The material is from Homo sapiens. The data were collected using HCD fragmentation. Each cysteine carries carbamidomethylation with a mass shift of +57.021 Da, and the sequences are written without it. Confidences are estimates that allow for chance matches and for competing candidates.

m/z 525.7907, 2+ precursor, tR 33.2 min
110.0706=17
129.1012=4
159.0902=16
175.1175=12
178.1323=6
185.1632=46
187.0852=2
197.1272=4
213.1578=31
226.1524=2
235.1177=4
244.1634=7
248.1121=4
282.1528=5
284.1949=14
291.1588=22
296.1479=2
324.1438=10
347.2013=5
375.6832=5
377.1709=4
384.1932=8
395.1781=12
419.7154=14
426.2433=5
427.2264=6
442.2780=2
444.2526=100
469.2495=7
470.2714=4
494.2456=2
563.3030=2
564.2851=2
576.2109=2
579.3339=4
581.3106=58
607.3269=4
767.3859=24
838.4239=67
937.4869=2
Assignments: 175.12: y1 +R, 347.20: y3 +TA, 444.25: y4 +P, 581.31: y5 +H, 291.16: y5^2+, 767.39: y6 +W, 384.19: y6^2+, 838.42: y7 +A, 419.72: y7^2+, 937.49: y8 +V, 469.25: y8^2+, 213.16: b2 +IV, 284.19: b3 +A, 470.27: b4 +W, 607.33: b5 +H, 426.24: y4-18, 427.23: y4-17, 563.30: y5-18, 564.29: y5-17, 282.15: y5-18^2+, 375.68: y6-17^2+, 185.16: a2, 442.28: a4, 579.33: a5, 235.12: internal HP, 296.15: internal WH-28, 324.14: internal WH, 395.18: internal AWH, 494.25: internal VAWH, 110.07: Imm-H, 159.09: Imm-W
First choice: IVAWHPTAR (confidence 99%)
Monoisotopic mass: 1049.5770 Da | Intensity explained: 94% | Bonds covered: 7 of 8 | Source protein: Coronin-1C (CORO1C, Q9ULV4) | Organism: Homo sapiens | Residues the ladder does not order: T7-A8